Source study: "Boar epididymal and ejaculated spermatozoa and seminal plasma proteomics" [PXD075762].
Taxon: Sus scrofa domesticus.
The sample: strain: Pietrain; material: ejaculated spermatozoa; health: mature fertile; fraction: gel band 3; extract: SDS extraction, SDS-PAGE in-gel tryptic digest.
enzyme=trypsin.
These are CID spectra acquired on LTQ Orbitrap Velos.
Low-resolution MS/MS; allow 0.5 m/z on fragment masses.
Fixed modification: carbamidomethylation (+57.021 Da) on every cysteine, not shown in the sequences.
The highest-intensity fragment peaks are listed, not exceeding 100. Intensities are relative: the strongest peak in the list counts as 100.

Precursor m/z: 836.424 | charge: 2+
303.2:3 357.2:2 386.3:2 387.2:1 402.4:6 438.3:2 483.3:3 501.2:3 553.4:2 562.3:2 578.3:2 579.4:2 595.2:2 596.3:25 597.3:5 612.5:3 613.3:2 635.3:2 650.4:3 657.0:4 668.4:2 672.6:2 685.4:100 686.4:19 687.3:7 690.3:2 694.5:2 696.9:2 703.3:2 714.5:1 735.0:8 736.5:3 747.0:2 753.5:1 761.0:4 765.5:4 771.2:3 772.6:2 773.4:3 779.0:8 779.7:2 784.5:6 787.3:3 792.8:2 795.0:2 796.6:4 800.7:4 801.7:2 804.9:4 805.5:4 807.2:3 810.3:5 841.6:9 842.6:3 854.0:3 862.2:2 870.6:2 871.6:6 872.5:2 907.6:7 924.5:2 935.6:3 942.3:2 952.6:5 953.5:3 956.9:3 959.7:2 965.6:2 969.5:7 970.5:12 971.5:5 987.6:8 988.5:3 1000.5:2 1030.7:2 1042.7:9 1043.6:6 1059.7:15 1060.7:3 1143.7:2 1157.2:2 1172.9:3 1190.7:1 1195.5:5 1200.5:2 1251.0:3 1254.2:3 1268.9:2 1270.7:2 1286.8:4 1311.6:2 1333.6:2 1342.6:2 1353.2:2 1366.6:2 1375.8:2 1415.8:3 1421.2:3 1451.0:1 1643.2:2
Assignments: 303.2 -> y2 | 386.3 -> b3 | 402.4 -> y3 | 483.3 -> b4-17 | 596.3 -> b5-17 | 597.3 -> b5-17 M+1 | 668.4 -> y6-17 | 685.4 -> y6 | 686.4 -> y6 M+1 | 772.6 -> y13^2 | 784.5 -> y7 | 841.6 -> y8 | 842.6 -> y8 M+1 | 969.5 -> b8-18 | 970.5 -> b8-17 | 971.5 -> b8-17 M+1 | 987.6 -> b8 | 988.5 -> b8 M+1 | 1042.7 -> y9-17 | 1043.6 -> y9-17 M+1 | 1059.7 -> y9 | 1060.7 -> y9 M+1 | 1172.9 -> y10 | 1270.7 -> b11 | 1286.8 -> y11 | 1415.8 -> y12
Peptide candidates:
* QQENLW(diox)GVPSVVQR - good
Mods: dioxidation on W6
Elemental formula: C72H114N22O24
Calculated mass: 1670.8376 Da
Cleavages seen: 10 of 13
Observed mass: 1670.833 Da